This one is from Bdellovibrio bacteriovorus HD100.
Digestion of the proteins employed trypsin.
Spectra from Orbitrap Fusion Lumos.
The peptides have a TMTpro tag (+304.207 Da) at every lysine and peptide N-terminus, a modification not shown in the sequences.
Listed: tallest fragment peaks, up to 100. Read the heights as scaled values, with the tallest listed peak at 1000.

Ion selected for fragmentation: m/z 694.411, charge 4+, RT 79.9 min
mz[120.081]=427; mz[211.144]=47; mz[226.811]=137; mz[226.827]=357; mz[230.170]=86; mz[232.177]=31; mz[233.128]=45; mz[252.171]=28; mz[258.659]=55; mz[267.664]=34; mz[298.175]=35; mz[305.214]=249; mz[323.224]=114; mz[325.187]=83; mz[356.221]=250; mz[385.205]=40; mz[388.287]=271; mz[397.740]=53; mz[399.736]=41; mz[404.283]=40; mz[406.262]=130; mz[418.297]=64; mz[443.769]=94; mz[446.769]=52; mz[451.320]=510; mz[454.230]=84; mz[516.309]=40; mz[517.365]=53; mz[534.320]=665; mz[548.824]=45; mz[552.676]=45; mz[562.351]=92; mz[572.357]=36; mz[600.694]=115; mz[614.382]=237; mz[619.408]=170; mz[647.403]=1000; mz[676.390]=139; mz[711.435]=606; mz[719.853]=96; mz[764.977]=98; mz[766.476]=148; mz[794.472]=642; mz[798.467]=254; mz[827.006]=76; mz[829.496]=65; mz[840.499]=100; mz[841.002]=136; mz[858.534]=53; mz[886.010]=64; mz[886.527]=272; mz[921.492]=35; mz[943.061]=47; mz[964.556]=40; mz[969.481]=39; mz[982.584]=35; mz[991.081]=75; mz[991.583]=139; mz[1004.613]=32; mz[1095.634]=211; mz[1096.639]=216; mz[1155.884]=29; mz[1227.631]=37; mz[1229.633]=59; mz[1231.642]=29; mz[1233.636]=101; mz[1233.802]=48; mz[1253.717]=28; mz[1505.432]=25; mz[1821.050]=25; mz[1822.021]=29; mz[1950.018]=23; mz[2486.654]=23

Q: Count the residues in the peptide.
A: Length: 16 residues.

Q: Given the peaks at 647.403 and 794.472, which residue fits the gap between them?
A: The peaks are 147.069 apart, matching phenylalanine (F) with residue mass 147.068.

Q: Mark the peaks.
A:
ion	m/z
b3	647.403
b2	534.320
b4	794.472
y3	711.435
y1	451.320
F immonium	120.081
int(PLNEK)	886.527
y4	798.467
y3^2+	356.221
whole tag	305.214
y2	614.382
y7 M+1	1096.639
y7	1095.634
a3	619.408
a4	766.476
y12^2+ M+1	991.583
int(NEK)	676.390
b9^2+ M+1	841.002
b1	406.262
b9^2+	840.499
int(EK)	562.351
int(PLNE)	454.230
int(PLN)	325.187
y12^2+	991.081
y10^2+	886.010
int(PL)	211.144
y4^2+	399.736
b2-18	516.309
int(PSLS)	385.205
int(PSL)	298.175
b6	1004.613

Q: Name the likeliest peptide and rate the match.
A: TQLFPLNEKPSLSPYK - 0.99

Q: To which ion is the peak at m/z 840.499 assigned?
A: Assignment for m/z 840.499: b9^2+, i.e. the first 9 residues (TQLFPLNEK), charge 2+.

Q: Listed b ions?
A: b1, b2, b3, b4, b6 and b9.

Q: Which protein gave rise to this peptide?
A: Uncharacterized protein (Bd2386, Q6MKK2), residues 2 to 17.

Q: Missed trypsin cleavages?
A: No site was missed.